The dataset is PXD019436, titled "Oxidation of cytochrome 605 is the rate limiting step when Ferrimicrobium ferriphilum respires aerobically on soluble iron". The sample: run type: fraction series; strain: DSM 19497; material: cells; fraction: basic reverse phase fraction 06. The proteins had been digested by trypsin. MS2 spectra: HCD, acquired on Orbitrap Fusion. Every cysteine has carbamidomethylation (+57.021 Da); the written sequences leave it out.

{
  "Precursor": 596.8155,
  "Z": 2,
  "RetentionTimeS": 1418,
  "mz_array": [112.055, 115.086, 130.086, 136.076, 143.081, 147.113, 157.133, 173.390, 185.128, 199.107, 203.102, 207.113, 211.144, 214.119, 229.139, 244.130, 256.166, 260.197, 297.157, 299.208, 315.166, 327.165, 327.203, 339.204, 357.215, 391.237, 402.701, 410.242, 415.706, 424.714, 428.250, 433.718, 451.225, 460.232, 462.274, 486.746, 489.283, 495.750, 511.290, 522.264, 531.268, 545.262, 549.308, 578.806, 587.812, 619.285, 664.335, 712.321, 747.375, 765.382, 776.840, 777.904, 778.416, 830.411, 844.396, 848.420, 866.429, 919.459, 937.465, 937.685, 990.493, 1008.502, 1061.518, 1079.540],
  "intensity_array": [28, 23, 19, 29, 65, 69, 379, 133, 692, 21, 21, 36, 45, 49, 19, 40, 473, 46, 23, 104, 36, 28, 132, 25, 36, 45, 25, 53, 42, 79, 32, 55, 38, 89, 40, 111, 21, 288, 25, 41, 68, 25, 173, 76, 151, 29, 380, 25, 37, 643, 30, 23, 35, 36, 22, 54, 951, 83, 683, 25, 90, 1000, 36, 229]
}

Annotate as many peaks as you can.
147.113 is y1 +K, 260.197 is y2 +I, 391.237 is y3 +M, 462.274 is y4 +A, 549.308 is y5 +S, 664.335 is y6 +N[Deamidated], 765.382 is y7 +T, 866.429 is y8 +T, 433.718 is y8 2+, 937.465 is y9 +A, 1008.502 is y10 +A, 1079.540 is y11 +A, 185.128 is b2 +LA, 256.166 is b3 +A, 327.203 is b4 +A, 428.250 is b5 +T, 130.086 is y1-NH3, 747.375 is y7-H2O, 848.420 is y8-H2O, 424.714 is y8-H2O 2+, 919.459 is y9-H2O, 460.232 is y9-H2O 2+, 990.493 is y10-H2O, 495.750 is y10-H2O 2+, 531.268 is y11-H2O 2+, 410.242 is b5-H2O, 511.290 is b6-H2O, 157.133 is a2, 299.208 is a4, 587.812 is prec-H2O 2+, 115.086 is int(AA-CO), 143.081 is int(AA), 203.102 is int(TT), 214.119 is int(AAA), 244.130 is int(AAT), 315.166 is int(AAAT)

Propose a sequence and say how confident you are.
#1 LAAATTN[Deamidated]SAMIK, high

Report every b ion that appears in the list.
b2, b3, b4 and b5.

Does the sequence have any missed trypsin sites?
No, none.

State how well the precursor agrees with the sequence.
Referenced to the computed m/z of 596.8157, the error is -0.4 ppm.

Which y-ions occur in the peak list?
y1, y2, y3, y4, y5, y6, y7, y8, y9, y10 and y11.